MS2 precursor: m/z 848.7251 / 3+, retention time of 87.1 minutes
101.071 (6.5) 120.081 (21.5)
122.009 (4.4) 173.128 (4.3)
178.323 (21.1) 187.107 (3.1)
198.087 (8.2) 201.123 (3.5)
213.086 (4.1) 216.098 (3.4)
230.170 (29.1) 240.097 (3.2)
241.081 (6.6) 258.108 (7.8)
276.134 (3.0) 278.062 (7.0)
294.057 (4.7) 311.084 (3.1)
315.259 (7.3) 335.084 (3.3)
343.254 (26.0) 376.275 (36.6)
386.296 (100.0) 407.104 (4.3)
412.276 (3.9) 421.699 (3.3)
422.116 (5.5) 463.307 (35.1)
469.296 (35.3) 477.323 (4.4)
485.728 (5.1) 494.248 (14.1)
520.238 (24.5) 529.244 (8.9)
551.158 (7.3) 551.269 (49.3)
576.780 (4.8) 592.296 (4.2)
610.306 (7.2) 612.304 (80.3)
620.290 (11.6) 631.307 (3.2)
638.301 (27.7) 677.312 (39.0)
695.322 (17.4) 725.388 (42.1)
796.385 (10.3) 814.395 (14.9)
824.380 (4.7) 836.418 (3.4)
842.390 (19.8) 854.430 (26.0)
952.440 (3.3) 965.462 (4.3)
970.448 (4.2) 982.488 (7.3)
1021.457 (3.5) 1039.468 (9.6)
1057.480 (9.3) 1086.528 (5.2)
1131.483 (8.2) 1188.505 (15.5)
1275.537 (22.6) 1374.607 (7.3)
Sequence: (+229.16)-LC(+47.98)GSGFQSIVSGC(+45.99)QEIC(+45.99)SK(+229.16)
Assignment confidence: 90%
Also possible: none
Modifications: a TMT 6/10/11-plex tag on the N-terminus, trioxidation on C2, methylthio (MMTS) blocking on C13, methylthio (MMTS) blocking on C17 and a TMT 6/10/11-plex tag on K19; Elemental formula: C98[13C]8H176N24[15N]2O35S5; Calculated monoisotopic mass: 2543.1604 Da; Error: -2.7 ppm; Explained intensity: 72%; Backbone bonds with an ion: 18 of 18; Protein match: 3-ketoacyl-CoA thiolase, mitochondrial (Acaa2, Q8BWT1); Protein's organism: Mus musculus; Precursor neutral mass: 2543.153 Da
Peaks accounted for:
mz,ion
376.275,y1
463.307,y2
612.304,y3
725.388,y4
854.430,y5
982.488,y6
1131.483,y7
1188.505,y8
1275.537,y9
1374.607,y10
343.254,b1
494.248,b2
551.269,b3
638.301,b4
695.322,b5
842.390,b6
970.448,b7
1057.480,b8
836.418,y5-18
965.462,y6-17
620.290,b4-18
677.312,b5-18
824.380,b6-18
952.440,b7-18
1039.468,b8-18
315.259,a1
610.306,a4
814.395,a6
173.128,SI-28 internal
187.107,VS internal
198.087,QS-18 internal
201.123,SI internal
216.098,QS internal
240.097,QE-18 internal
258.108,QE internal
276.134,FQ internal
278.062,C(+45.99)Q internal
294.057,SGC(+45.99) internal
335.084,GC(+45.99)Q internal
407.104,C(+45.99)QE internal
422.116,SGC(+45.99)Q internal
101.071,Imm-Q
120.081,Imm-F
230.170,cleaved tag

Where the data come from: The sample was obtained from Mus musculus. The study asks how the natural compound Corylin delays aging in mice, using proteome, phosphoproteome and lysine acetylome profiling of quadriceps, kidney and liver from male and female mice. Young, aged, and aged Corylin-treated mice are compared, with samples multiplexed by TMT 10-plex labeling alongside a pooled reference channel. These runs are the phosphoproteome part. Conditions of this sample: strain: C57BL/6J; material: quadriceps muscle; extract: TiO2 phosphopeptide enrichment (acetyl-lysine flow-through); sex: female; mixed groups: young, aged, aged + Corylin, pooled reference. For digestion, trypsin was used. The experiment used Orbitrap Fusion Lumos as its mass spectrometer.